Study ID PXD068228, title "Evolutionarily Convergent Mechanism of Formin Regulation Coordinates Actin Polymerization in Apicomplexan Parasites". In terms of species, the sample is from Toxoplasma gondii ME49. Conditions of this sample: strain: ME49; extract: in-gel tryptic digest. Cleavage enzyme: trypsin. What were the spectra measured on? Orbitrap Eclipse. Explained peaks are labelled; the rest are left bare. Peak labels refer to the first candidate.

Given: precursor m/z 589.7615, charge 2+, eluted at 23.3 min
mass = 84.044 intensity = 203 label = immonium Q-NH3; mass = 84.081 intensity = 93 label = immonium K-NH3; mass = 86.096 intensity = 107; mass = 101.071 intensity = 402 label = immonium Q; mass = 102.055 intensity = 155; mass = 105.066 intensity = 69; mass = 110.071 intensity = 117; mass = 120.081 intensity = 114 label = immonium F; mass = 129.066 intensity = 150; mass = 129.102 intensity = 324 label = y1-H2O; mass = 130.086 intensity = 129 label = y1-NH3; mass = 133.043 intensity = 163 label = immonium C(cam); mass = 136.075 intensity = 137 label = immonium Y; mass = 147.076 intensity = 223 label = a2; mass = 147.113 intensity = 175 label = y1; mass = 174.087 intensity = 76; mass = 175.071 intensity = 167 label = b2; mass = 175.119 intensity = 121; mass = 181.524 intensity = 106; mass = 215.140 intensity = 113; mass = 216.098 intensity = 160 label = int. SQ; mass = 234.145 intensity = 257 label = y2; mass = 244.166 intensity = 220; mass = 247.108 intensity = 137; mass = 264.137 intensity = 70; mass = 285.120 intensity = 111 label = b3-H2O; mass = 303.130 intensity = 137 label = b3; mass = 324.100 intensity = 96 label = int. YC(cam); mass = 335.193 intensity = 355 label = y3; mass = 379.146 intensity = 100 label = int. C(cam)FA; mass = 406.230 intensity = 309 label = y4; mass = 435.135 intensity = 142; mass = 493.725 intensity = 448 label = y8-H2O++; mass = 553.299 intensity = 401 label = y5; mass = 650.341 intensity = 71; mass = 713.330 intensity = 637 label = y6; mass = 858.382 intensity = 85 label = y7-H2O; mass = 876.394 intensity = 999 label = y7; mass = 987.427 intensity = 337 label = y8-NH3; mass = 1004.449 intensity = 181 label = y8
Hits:
* SSQYC(cam)FATSK (confidence 99%)
Formula: C50H75N13O18S
Calculated monoisotopic mass: 1177.5074 Da
Precursor error: +0.9 ppm
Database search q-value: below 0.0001
Source protein: Poly [ADP-ribose] polymerase (TGME49_270840, S8GIX6)
Residues: 877-886
Observed mass: 1177.508 Da